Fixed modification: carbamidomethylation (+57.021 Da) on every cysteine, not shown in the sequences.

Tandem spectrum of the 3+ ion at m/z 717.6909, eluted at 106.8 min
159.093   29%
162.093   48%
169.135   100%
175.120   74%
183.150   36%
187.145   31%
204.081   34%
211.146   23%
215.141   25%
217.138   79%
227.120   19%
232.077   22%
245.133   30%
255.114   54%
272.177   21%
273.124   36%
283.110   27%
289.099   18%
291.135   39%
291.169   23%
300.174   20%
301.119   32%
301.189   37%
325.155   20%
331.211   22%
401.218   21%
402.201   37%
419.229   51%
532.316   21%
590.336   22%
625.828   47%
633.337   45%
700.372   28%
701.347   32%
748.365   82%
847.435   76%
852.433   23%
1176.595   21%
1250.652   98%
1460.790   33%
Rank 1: LMCAGSAPLPSTLFDKWEK (0.90)
PTMs: only the fixed ones
Formula: C97H151N23O28S2
Monoisotopic mass: 2150.0540 Da
Explained intensity: 26%
Bonds covered: 5 of 18
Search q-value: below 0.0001
Observed mass: 2150.051 Da
Order taken from the database: L1-M2, C3-A7, P8-L9, P10-L13, F14-D15, K16-K19
Annotation:
1250.652  y10
217.138  a2
625.828  y10²⁺
1460.790  y12
245.133  b2
159.093  W immonium
852.433  y6
590.336  y4
227.120  b2-H2O
289.099  internal CAG

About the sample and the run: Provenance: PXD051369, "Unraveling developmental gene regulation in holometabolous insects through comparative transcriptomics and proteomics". The biological material was derived from Bombyx mori. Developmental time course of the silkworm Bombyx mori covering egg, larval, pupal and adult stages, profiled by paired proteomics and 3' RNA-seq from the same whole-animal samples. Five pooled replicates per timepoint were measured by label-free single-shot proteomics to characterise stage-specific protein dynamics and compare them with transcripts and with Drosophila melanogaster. Experimental condition: material: whole animal; time: egg, freshly laid (white); stage: egg. Proteins were subjected to digestion with trypsin. Mass spectrometer: Orbitrap Exploris 480. Fragmentation method: HCD.